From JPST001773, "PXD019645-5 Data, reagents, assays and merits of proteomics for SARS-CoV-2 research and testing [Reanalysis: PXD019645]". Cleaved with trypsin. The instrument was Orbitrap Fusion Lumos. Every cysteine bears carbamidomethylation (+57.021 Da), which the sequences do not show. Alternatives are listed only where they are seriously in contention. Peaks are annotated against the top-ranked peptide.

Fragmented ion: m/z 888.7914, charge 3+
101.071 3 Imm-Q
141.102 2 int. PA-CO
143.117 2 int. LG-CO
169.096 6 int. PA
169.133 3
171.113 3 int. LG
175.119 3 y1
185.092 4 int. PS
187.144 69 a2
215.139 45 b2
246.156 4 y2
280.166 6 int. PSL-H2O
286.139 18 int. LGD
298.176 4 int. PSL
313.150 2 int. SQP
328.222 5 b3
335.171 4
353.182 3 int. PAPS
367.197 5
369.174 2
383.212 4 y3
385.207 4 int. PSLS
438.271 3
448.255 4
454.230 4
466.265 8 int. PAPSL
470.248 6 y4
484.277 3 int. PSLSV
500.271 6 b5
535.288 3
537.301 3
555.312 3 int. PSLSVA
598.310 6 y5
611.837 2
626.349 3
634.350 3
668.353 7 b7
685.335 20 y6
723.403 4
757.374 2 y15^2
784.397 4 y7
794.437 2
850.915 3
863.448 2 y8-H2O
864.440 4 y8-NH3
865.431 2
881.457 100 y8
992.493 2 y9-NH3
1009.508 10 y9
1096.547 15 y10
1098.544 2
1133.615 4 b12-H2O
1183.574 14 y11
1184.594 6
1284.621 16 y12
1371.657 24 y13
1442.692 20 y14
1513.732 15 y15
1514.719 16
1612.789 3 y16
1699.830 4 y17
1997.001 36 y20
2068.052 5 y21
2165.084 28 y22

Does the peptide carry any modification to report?
Nope.

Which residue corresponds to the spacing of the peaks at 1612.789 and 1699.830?
The interval measures 87.041 and matches serine (S), residue mass 87.032.

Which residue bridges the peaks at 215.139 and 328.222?
The two peaks differ by 113.083; this matches leucine or isoleucine (L/I), residue mass 113.084.

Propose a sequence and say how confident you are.
TLLGDPAPSLSVAASTSSQPVSQSHAR
How sure: secure

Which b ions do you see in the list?
b2, b3, b5 and b7.